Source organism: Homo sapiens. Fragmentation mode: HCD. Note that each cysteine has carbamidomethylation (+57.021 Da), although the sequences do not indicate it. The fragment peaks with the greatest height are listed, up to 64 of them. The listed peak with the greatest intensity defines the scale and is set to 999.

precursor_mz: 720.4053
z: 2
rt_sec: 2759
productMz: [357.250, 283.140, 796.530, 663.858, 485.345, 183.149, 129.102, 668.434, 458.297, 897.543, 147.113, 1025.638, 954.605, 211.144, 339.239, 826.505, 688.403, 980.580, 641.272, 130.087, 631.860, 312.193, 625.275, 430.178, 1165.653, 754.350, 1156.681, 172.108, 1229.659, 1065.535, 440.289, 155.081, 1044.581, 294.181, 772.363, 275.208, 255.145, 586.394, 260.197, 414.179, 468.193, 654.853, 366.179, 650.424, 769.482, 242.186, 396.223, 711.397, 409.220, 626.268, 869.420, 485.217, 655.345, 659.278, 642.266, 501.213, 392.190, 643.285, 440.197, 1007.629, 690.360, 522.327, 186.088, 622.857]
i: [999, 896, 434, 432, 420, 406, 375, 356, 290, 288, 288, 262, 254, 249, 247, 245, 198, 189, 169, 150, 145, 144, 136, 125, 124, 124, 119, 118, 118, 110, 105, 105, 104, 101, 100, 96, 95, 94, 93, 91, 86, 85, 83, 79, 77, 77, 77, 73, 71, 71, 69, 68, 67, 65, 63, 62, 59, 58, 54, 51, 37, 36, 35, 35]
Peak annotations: 147.113 [y1 +K], 260.197 [y2 +L], 357.250 [y3 +P], 458.297 [y4 +T], 668.434 [y6 +PI], 769.482 [y7 +T], 826.505 [y8 +G], 897.543 [y9 +A], 1044.581 [y10 +M[Oxidation]], 1229.659 [y12 +GQ], 663.858 [y13^2 +P], 211.144 [b2 +LP], 396.223 [b4 +GQ], 772.363 [b8], 869.420 [b9 +P], 129.102 [y1-18], 130.087 [y1-17], 242.186 [y2-18], 339.239 [y3-18], 440.289 [y4-18], 650.424 [y6-18], 980.580 [y10-64], 1165.653 [y12-64], 631.860 [y13-64^2], 654.853 [y13-18^2], 655.345 [y13-17^2], 754.350 [b8-18], 1065.535 [b11-18], 183.149 [a2], 688.403 [precursor-64^2], 711.397 [precursor-18^2], 155.081 [internal-PG], 186.088 [internal-GQ], 283.140 [internal-PGQ], 294.181 [internal-TPI-18], 312.193 [internal-TPI], 430.178 [internal-PGQM[Oxidation]], 501.213 [internal-PGQM[Oxidation]A], 522.327 [internal-PITPL]
Match: LPGQM[Oxidation]AGTPITPLK
Match probability: 0.90
Lower-ranked matches: nothing close
Mods: oxidation on M5 | Elemental formula: C64H110N16O19S | Monoisotopic mass: 1438.7854 Da | Mass error: +7.4 ppm | Share of listed intensity explained: 72% | Cleavages seen: 12 of 13 | Taxon: Homo sapiens | Residues the ladder does not order: G3-Q4